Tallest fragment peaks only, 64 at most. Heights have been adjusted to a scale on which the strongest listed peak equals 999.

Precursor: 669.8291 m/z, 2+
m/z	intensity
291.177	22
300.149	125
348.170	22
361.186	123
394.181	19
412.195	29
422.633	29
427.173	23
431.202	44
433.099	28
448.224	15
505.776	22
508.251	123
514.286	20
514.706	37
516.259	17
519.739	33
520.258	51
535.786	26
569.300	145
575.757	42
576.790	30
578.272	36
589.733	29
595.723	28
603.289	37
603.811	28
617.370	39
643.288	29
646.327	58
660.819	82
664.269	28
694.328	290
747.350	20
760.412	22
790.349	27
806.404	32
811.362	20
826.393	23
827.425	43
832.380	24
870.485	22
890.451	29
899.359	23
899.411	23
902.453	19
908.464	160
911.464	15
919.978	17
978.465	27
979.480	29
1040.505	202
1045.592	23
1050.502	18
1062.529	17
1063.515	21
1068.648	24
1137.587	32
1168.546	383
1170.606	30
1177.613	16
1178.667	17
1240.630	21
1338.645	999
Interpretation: AVEMK(+86.04)WFADR
Certainty: 0.90
Mods: hydroxyisobutyrylation on K5
Formula: C61H91N15O17S
Explained intensity: 57%
Bonds covered: 6 of 9
Species: Mus musculus
Precursor neutral mass: 1337.644 Da
Peak identities: y3+ 361.186 | y4+ 508.251 | y5+ 694.328 | y6+ 908.464 | y7++ 520.258 | y8+ 1168.546 | b4+ 431.202 | b7+ 978.465 | y6-H2O+ 890.451 | b8-H2O++ 516.259 | prec-H2O++ 660.819 | prec+ 1338.645

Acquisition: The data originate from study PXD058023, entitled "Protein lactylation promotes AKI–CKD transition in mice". Sample origin: Mus musculus. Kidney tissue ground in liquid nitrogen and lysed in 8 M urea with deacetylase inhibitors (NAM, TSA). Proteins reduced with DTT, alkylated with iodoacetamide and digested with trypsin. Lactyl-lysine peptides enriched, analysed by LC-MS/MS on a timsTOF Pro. Sample conditions: material: kidney. For digestion, trypsin was used. Instrument = timsTOF Pro. Fragment peaks have been charge-reduced to 1+ wherever their charge could be determined.